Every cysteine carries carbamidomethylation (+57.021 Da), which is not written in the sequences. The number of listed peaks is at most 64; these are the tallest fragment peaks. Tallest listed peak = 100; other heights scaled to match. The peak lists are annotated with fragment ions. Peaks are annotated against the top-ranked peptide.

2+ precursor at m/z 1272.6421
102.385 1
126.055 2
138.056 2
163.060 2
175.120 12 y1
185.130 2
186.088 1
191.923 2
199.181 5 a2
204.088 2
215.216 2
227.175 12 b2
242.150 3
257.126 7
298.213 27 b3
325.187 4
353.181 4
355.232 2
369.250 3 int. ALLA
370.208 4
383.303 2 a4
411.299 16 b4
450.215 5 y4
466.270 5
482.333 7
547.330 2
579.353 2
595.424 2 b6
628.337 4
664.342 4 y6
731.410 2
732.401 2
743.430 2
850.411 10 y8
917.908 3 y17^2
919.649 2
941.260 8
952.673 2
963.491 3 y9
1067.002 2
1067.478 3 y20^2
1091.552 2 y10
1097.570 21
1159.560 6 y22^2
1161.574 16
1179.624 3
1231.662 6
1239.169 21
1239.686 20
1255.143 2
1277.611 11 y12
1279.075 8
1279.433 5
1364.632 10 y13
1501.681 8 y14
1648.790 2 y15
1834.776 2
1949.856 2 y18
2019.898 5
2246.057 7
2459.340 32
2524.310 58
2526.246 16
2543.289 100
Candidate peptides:
#1 LIALLAN(deam)GEFHSGEQLGETLGMSR [90%]
Elemental formula: C110H178N30O37S | Theoretical neutral mass: 2543.2690 Da | Precursor mass error: +0.3 ppm | Bond coverage: 15 of 23 | Measured neutral mass: 2543.270 Da

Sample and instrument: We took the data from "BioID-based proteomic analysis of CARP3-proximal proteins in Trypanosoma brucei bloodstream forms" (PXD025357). The sample was sourced from Trypanosoma brucei. Sample details: material: cells; time: bloodstream form. Proteins were digested with trypsin. MS/MS acquired on Q Exactive. Processing: isotope clusters collapsed and converted to charge 1; other peaks left as measured.